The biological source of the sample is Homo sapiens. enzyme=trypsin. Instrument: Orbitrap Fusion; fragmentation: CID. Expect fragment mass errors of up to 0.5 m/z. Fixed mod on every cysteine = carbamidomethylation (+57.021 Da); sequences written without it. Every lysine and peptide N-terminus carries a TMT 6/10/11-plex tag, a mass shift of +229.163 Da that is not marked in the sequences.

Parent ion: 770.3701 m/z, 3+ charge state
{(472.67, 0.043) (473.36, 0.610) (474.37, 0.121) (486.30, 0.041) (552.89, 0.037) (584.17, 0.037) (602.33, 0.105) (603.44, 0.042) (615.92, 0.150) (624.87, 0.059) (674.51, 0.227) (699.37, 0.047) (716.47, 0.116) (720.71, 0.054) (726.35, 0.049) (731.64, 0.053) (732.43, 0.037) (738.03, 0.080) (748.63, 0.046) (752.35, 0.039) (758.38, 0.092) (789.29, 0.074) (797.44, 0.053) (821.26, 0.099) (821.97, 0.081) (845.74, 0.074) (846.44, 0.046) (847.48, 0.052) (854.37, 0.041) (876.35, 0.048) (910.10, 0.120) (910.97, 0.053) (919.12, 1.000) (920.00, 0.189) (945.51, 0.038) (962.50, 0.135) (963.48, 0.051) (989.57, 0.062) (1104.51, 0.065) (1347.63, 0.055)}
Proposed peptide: N(+0.98)GSNDASLDSGVDMNEPK
Certainty: 80%
Runners-up: NGSN(+0.98)DASLDSGVDMNEPK [15%]
Source protein: Protein FAM171A1 (FAM171A1, Q5VUB5)
Protein positions: 733-750
Precursor neutral mass: 2308.088 Da
Annotation for the leading candidate: 473.36 = y2, 602.33 = y3, 716.47 = y4, 847.48 = y5, 962.50 = y6, 789.29 = b6, 876.35 = b7, 989.57 = b8, 1104.51 = b9, 552.89 = b9++, 624.87 = b11++, 1347.63 = b12, 674.51 = b12++, 797.44 = b14++, 919.12 = b16++, 699.37 = y4-NH3, 615.92 = b11-H2O++, 910.10 = b16-H2O++, 474.37 = y2 M+1, 963.48 = y6 M+1